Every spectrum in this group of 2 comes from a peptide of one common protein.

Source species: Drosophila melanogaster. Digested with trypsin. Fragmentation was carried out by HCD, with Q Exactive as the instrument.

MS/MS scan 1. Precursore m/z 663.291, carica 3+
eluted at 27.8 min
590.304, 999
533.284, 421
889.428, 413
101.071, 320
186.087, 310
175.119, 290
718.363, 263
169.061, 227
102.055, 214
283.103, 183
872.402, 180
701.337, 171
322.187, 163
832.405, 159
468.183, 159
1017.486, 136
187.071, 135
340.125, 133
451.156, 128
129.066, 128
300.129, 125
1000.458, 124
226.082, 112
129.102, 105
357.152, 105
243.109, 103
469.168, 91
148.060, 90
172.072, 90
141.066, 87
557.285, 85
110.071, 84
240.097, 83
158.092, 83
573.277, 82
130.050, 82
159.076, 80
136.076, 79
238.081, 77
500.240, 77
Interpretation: GQGNQGDQGEQGNQGPNFR 99%
Explained peaks:
175.12: y1
322.19: y2
533.28: y4
590.30: y5
718.36: y6
832.41: y7
889.43: y8
1017.49: y9
186.09: b2
243.11: b3
357.15: b4
573.28: y5-NH3
701.34: y6-NH3
872.40: y8-NH3
1000.46: y9-NH3
169.06: b2-NH3
226.08: b3-NH3
340.13: b4-NH3
468.18: b5-NH3
158.09: a2
159.08: internal GE-CO
172.07: internal GN
187.07: internal GE
300.13: internal QGN
101.07: immonium Q
102.06: immonium E

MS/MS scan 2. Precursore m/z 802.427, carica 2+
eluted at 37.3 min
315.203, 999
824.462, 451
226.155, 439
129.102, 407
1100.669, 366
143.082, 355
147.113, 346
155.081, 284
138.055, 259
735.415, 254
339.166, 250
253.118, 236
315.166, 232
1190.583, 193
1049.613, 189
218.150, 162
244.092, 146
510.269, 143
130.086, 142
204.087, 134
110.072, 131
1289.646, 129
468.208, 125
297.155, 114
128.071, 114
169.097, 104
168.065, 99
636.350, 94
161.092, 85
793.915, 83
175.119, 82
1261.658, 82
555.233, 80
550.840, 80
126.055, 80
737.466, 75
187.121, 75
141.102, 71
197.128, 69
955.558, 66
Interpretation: (pyro)-QINESPKPAAGNVPAK 99%
Explained peaks:
147.11: y1
218.15: y2
315.20: y3
824.46: y9
1049.61: y11
339.17: b3
468.21: b4
1190.58: b12
1289.65: b13
129.10: y1-H2O
130.09: y1-NH3
197.13: a2
1261.66: a13
793.92: p-NH3²⁺
141.10: internal PA-CO
143.08: internal AA
169.10: internal PA
226.16: internal PK
244.09: internal NE
297.16: internal PAAG
510.27: internal PAAGNV

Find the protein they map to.
Protein no-on-transient A (nonA-l, Q7JPC7).

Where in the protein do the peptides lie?
QINESPKPAAGNVPAK (122-137), GQGNQGDQGEQGNQGPNFR (157-175).

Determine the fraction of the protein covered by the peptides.
They account for 35 of the protein's 642 residues (5%).